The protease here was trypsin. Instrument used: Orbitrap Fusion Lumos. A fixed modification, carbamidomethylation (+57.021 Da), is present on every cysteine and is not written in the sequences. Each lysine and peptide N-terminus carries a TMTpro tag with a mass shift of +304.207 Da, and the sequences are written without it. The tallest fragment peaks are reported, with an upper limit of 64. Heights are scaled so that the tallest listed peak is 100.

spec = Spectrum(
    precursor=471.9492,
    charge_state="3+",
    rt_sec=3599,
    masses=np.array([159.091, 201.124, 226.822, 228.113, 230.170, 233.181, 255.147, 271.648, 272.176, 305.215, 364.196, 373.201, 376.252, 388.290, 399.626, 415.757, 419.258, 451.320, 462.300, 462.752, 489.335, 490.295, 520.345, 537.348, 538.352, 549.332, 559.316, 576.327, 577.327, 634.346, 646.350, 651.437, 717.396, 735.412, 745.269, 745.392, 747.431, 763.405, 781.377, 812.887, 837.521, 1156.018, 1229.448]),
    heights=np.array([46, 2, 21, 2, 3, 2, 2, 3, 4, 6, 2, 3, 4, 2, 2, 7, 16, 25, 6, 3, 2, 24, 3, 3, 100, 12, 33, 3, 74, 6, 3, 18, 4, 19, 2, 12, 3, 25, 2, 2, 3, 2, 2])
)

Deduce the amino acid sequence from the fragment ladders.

Precursor (3+) at m/z 471.9492: neutral mass 1412.826 Da.

From a start of water plus a proton (19.018), the y ions read from the C-terminal end:
y1 451.320: +432.302 = K(+304.21)
y2 538.352: +87.032 = S
y3 651.437: +113.085 = L/I
y4 837.521: +186.084 = W
From the last y ion up to MH+: 576.31 = a stretch of undetermined residues

In the b series, reading runs from the N-terminus and begins at a proton (1.007):
b1 419.258: +418.251 = N with the terminal +304.21
b2 490.295: +71.037 = A
b3 577.327: +87.032 = S
b4 763.405: +186.078 = W
End of the b ladder to MH+ - H2O: 632.42 = a stretch of undetermined residues

The match is the peptide NASWISK. Its calculated mass is 1412.827 Da. These steps cannot tell L from I.

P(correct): 99%
Ion assignments: 159.091 W immonium | 201.124 int(IS) | 305.215 tag ion | 419.258 b1 | 451.320 y1 | 462.300 a2 | 490.295 b2 | 520.345 y2-18 | 538.352 y2 | 549.332 a3 | 559.316 b3-18 | 577.327 b3 | 651.437 y3 | 735.412 a4 | 745.392 b4-18 | 763.405 b4 | 837.521 y4